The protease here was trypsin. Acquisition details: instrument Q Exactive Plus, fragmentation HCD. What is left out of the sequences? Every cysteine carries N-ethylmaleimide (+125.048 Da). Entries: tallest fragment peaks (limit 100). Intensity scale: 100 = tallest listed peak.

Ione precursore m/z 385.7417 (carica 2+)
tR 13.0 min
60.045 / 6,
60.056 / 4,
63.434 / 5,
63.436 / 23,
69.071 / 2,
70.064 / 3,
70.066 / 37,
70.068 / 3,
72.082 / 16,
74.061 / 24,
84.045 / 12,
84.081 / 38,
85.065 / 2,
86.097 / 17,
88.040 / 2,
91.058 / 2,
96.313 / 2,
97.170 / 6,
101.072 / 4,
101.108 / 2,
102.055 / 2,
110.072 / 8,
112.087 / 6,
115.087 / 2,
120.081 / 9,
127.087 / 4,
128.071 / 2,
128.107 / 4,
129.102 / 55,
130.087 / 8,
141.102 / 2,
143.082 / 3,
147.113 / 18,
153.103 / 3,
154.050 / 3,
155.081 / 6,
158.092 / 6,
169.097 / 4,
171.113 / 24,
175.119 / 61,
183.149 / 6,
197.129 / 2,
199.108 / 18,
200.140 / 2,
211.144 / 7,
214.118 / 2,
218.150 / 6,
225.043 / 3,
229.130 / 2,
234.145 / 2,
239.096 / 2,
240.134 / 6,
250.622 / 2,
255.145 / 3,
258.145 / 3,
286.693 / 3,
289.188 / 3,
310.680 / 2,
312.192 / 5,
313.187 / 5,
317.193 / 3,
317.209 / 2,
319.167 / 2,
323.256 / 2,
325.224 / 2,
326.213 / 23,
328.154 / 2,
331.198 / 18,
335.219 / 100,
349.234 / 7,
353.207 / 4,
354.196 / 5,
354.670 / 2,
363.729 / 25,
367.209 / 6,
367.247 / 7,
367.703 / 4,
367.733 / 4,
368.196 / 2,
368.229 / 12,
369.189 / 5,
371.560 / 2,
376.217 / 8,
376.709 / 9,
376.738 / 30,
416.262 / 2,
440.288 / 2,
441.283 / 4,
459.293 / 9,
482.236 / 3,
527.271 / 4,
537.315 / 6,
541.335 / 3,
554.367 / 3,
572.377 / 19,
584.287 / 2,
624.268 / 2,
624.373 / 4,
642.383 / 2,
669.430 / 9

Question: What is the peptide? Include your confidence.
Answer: TPIKPSK
Chance of being right: 0.99

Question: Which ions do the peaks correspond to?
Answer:
147.113: y1
234.145: y2
331.198: y3
459.293: y4
572.377: y5
286.693: y5^2
669.430: y6
335.219: y6^2
199.108: b2
312.192: b3
440.288: b4
624.373: b6
129.102: y1-18
130.087: y1-17
313.187: y3-18
441.283: y4-18
554.367: y5-18
326.213: y6-18^2
74.061: a1
171.113: a2
376.738: precursor-18^2
183.149: int(PI-28)
211.144: int(PI)
60.045: immonium S
70.066: immonium P
84.081: immonium K-17
86.097: immonium L/I
101.108: immonium K